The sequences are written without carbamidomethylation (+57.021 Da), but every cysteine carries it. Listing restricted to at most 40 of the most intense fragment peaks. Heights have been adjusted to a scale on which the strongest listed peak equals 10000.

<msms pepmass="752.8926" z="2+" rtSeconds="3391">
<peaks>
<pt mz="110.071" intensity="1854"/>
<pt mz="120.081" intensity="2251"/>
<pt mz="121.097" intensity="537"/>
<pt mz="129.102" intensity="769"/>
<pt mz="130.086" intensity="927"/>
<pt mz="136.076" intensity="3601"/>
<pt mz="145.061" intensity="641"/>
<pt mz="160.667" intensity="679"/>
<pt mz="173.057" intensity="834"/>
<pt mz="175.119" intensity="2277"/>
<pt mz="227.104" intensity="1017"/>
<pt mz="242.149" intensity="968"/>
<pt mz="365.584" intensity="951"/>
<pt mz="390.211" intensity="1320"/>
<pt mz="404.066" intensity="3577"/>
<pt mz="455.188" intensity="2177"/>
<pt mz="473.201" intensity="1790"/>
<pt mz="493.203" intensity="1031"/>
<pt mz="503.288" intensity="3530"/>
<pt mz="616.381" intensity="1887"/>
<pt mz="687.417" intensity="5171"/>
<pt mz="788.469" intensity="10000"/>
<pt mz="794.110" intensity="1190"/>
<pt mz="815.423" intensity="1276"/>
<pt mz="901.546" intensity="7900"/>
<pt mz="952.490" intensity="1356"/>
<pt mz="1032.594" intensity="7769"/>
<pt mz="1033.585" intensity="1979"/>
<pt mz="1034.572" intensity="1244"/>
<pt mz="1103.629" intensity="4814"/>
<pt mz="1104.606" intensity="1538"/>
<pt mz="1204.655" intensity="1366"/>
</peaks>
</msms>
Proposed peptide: GDQTAMITAILQSR
Probability: 0.99
Calculated monoisotopic mass: 1503.7715 Da
Precursor mass error: -0.6 ppm
Share of listed intensity explained: 61%
Bonds covered: 9 of 13
Protein: Protein FAN (NSMAF, Q92636)
Location: 163-176
Protein's organism: Homo sapiens
Neutral mass: 1503.771 Da
Peak labels:
a2: 145.061
b2: 173.057
y1: 175.119
int LQ: 242.149
y3: 390.211
b5-H2O: 455.188
b5: 473.201
y5: 616.381
y6: 687.417
y7: 788.469
y8: 901.546
y9: 1032.594
y10: 1103.629

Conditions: Taxonomy: Homo sapiens. Fragmentation by HCD.